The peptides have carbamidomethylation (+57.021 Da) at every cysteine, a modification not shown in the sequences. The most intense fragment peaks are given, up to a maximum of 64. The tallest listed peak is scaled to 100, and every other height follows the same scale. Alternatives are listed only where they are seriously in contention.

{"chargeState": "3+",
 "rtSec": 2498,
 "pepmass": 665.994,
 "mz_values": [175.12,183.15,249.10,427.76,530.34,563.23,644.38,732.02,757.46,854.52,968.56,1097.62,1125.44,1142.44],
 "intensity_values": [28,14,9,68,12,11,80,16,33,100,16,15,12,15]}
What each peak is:
854.52 → y6
644.38 → y4
427.76 → y6(2+)
757.46 → y5
175.12 → y1
968.56 → y7
1142.44 → b10
1097.62 → y8
530.34 → y3
1125.44 → b10-17
249.10 → b2-17
First choice: QHM[Oxidation]NVSGEENPLNK[GG]LR
Match confidence: highly likely
Mods: oxidation on M3 and a diglycine remnant of ubiquitin on K14 | Elemental formula: C81H134N28O29S | Theoretical neutral mass: 1994.9592 Da | Explained intensity: 91% | Protein match: Aminopeptidase B (Rnpep, Q8VCT3) | Residues: 381-396 | Organism: Mus musculus | Measured neutral mass: 1994.960 Da | Order taken from the database: Q1-E8, K14-L15

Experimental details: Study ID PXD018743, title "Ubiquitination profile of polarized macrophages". The material is from Mus musculus. The study profiles protein ubiquitination in mouse macrophages polarized by different stimuli. Macrophages treated with PBS (control), LPS (pro-inflammatory) or IL-4 (alternative stimulation) were subjected to ubiquitin-remnant (K-ε-GG) peptide enrichment and label-free LC-MS/MS, one run per condition. Recorded for this sample: material: macrophages; treatment: interleukin-4; extract: K-ε-GG ubiquitin remnant peptide enrichment. For digestion, trypsin was used. MS instrument: Q Exactive | fragmentation: HCD.